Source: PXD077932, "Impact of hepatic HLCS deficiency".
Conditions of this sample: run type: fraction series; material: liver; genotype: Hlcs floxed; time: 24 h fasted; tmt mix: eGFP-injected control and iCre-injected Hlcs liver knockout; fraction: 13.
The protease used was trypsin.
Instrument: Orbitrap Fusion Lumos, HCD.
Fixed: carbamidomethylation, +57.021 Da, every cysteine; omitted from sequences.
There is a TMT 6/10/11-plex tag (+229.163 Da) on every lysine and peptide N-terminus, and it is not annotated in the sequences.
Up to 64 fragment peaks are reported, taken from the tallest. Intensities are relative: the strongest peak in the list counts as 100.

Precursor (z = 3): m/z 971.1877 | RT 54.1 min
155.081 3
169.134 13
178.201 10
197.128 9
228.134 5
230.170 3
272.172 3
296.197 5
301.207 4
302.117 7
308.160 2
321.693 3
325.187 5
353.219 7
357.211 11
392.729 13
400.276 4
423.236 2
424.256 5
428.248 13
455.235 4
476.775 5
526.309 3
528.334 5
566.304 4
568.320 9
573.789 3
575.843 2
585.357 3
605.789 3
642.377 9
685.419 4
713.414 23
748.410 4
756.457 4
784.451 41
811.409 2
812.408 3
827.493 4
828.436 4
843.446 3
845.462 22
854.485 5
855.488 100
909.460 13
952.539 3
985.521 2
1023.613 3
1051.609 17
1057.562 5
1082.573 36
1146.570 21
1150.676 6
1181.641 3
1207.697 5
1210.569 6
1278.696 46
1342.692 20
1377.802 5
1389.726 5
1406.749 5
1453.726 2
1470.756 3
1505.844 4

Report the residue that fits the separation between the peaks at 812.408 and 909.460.
Subtraction gives 97.052, which matches the residue mass of proline (P) (97.053).

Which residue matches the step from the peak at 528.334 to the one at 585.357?
The spacing comes out at 57.023. That corresponds to glycine (G), residue mass 57.021.

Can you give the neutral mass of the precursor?
Evaluating 3 × (m/z − 1.00728) gives 2910.541 Da.

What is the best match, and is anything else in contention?
AVQGGAAAPVVGAVQPVPGM[Oxidation]PPM[Oxidation]PQAPR
Chance of being right: 99%

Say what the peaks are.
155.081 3 int. PG
169.134 13 int. PV-CO
178.201 10 none
197.128 9 int. PV
228.134 5 int. VQ
230.170 3 tag ion
272.172 3 y2
296.197 5 int. PVV
301.207 4 b1
302.117 7 int. PGM[Oxidation]
308.160 2 none
321.693 3 none
325.187 5 int. VQP
353.219 7 int. PVVG
357.211 11 none
392.729 13 none
400.276 4 b2
423.236 2 y8-CH4SO++
424.256 5 int. VQPV
428.248 13 none
455.235 4 y8++
476.775 5 none
526.309 3 none
528.334 5 b3
566.304 4 none
568.320 9 y5
573.789 3 y11-CH4SO++
575.843 2 none
585.357 3 b4
605.789 3 y11++
642.377 9 b5
685.419 4 a6
713.414 23 b6
748.410 4 y7-CH4SO
756.457 4 a7
784.451 41 b7
811.409 2 none
812.408 3 y7
827.493 4 a8
828.436 4 none
843.446 3 none
845.462 22 y8-CH4SO
854.485 5 none
855.488 100 b8
909.460 13 y8
952.539 3 b9
985.521 2 none
1023.613 3 a10
1051.609 17 b10
1057.562 5 none
1082.573 36 none
1146.570 21 y11-CH4SO
1150.676 6 b11
1181.641 3 none
1207.697 5 b12
1210.569 6 y11
1278.696 46 none
1342.692 20 y13-CH4SO
1377.802 5 b14
1389.726 5 none
1406.749 5 none
1453.726 2 none
1470.756 3 y14-CH4SO
1505.844 4 none

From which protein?
U1 small nuclear ribonucleoprotein A (Snrpa, Q62189), residues 130 to 157.

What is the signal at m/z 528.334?
You are looking at b3 at m/z 528.334, which corresponds to the first 3 residues (AVQ), charge 1+.

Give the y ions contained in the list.
y2, y5, y7, y8 and y11.